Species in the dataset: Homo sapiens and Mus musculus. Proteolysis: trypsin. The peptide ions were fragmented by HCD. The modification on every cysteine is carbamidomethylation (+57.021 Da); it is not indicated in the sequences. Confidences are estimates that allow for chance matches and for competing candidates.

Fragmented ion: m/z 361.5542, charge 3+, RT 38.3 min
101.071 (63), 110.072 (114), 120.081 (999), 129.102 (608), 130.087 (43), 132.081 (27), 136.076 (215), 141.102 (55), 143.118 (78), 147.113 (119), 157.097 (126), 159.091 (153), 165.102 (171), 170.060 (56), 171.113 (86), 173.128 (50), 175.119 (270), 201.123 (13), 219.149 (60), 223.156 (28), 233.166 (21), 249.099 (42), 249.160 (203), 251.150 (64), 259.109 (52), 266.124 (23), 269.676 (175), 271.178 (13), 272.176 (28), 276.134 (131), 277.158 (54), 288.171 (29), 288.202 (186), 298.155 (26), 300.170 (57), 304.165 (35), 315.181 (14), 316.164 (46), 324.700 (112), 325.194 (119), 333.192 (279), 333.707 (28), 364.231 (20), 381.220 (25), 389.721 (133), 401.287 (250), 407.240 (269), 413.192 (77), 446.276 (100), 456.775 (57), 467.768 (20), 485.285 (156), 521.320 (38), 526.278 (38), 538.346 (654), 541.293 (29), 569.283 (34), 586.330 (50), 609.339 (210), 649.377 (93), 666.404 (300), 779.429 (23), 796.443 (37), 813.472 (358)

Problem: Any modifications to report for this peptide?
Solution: No, nothing to report.

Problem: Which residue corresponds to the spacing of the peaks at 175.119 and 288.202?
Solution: Gap: 113.083 | Match: leucine or isoleucine (L/I) | Residue mass: 113.084

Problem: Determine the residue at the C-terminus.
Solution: Residue: arginine (R).

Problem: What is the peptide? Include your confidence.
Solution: IGVFQHIIR - 0.99

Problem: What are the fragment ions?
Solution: 101.071 -> imm(Q), 110.072 -> imm(H), 120.081 -> imm(F), 129.102 -> int(GV-CO), 143.118 -> a2, 157.097 -> int(GV), 171.113 -> b2, 175.119 -> y1, 223.156 -> int(HI-CO), 251.150 -> int(HI), 266.124 -> int(QH), 269.676 -> y4++, 271.178 -> y2-NH3, 276.134 -> int(FQ), 288.202 -> y2, 304.165 -> int(GVF), 325.194 -> y5-NH3++, 333.707 -> y5++, 364.231 -> int(HII), 401.287 -> y3, 407.240 -> y6++, 413.192 -> int(FQH), 456.775 -> y7++, 485.285 -> y8++, 521.320 -> y4-NH3, 526.278 -> int(FQHI), 538.346 -> y4, 649.377 -> y5-NH3, 666.404 -> y5, 796.443 -> y6-NH3, 813.472 -> y6